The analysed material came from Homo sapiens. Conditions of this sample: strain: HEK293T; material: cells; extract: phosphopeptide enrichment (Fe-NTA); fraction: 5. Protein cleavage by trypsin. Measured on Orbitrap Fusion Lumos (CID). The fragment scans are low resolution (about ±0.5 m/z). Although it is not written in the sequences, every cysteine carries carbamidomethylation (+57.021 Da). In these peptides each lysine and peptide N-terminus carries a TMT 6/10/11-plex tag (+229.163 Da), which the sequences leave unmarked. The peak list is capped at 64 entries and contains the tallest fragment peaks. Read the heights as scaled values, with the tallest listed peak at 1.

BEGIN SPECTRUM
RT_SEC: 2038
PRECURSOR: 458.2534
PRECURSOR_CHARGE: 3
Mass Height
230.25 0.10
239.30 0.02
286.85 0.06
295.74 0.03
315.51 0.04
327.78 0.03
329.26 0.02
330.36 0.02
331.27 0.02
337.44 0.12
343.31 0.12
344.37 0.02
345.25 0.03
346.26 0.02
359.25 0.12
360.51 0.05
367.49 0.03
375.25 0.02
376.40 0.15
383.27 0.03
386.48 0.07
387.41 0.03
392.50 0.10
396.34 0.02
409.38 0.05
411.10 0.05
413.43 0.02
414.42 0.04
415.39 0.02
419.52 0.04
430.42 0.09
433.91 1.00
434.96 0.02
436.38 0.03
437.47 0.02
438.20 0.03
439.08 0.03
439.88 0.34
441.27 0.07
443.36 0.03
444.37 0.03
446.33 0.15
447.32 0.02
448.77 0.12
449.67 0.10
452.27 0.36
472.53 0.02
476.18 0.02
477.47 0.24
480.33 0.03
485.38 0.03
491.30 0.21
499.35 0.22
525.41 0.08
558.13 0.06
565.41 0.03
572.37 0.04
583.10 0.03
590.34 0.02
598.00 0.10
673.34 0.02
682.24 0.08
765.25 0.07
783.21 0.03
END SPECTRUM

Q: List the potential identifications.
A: {"S[+79.9663]GEVTLTK": "95%"}

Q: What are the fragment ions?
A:
452.27,p-H2O^3
439.88,b(6)-H2O^2
477.47,y(2)
499.35,b(7)^2
376.40,y(1)
359.25,y(1)-NH3
448.77,b(6)^2
343.31,b(5)-H3PO4^2
337.44,y(4)-H2O^2
392.50,b(5)^2
682.24,b(4)
485.38,b(3)-H3PO4

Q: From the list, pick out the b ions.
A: b4, b5, b6 and b7.